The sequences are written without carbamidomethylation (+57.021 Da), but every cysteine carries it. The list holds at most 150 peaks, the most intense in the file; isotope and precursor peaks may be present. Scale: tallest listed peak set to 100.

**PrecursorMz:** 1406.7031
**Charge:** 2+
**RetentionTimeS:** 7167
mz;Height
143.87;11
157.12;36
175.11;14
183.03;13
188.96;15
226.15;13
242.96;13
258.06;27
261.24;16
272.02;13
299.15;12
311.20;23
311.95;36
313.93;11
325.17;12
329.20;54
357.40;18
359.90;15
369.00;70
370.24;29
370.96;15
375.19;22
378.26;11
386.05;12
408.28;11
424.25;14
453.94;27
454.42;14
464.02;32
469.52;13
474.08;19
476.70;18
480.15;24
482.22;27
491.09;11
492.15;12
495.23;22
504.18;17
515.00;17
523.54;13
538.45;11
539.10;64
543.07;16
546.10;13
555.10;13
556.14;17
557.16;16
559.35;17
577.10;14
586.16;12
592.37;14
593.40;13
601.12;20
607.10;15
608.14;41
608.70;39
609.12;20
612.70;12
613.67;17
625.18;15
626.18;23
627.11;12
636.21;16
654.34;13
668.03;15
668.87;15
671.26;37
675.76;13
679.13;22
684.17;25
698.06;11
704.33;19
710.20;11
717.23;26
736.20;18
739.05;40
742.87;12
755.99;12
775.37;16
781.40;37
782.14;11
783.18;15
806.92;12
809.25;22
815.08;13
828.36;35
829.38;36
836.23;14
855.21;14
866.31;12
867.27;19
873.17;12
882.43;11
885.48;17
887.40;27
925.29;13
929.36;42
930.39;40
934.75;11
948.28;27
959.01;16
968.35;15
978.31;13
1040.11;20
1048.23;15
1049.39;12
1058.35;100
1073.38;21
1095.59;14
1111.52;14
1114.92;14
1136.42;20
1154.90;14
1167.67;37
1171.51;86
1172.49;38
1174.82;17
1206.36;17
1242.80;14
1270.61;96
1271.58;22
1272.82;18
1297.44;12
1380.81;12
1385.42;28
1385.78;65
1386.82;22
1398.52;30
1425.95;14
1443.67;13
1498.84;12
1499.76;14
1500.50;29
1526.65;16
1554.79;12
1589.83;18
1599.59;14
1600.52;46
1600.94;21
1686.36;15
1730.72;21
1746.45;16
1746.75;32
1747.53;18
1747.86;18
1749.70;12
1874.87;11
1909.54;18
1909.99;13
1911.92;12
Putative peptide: QEAGLGSLFYFTLDVLETGCHVLSR
Probability: 99%
PTMs: only the fixed ones
Formula: C126H194N32O39S
Precursor error: +0.5 ppm
Share of listed intensity explained: 34%
Bonds covered: 17 of 24
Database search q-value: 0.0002
Peak annotations: 157.12 is y(1)-H2O; 175.11 is y(1); 258.06 is b(2); 311.20 is b(3)-H2O; 311.95 is b(3)-NH3; 329.20 is b(3); 369.00 is b(4)-NH3; 375.19 is y(3); 386.05 is b(4); 474.08 is y(4); 482.22 is b(5)-NH3; 539.10 is b(6)-NH3; 556.14 is b(6); 625.18 is b(7)-H2O; 626.18 is b(7)-NH3; 627.11 is b(7)-NH3 isotope; 828.36 is y(7); 885.48 is b(9)-H2O; 929.36 is y(8); 1058.35 is y(9); 1171.51 is y(10); 1172.49 is y(10) isotope; 1242.80 is y(22)(2+); 1270.61 is y(11); 1271.58 is y(11) isotope; 1385.78 is y(12); 1386.82 is y(12) isotope; 1498.84 is y(13); 1599.59 is y(14); 1746.75 is y(15); 1909.99 is y(16)

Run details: Digested with trypsin. The spectra were recorded with HCD fragmentation. Low-resolution MS/MS; allow 0.5 m/z on fragment masses.